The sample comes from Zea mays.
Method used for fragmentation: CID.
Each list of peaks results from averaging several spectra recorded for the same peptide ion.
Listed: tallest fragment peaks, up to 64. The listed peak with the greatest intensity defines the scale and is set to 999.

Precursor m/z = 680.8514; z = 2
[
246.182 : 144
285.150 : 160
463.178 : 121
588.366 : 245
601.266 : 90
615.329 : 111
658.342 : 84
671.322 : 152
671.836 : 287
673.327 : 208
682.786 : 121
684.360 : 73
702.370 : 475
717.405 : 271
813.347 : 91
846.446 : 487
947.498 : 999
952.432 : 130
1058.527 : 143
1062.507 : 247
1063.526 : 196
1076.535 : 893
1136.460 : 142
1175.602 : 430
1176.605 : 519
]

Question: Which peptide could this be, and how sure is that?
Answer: GQVETEETLQVK
ID confidence: firm

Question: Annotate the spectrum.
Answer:
y2 246.182
b3 285.150
y5 588.366
parent-H2O++ 671.836
y6 717.405
y7 846.446
y8 947.498
y9-H2O 1058.527
y9 1076.535
y10 1175.602
y10 isotope 1176.605

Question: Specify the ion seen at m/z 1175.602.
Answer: mz=1175.602; ion=y10; description=the last 10 residues (VETEETLQVK), charge 1+

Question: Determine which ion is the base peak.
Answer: The peak at m/z 947.498 is the ion y8, which here means the last 8 residues (TEETLQVK), charge 1+.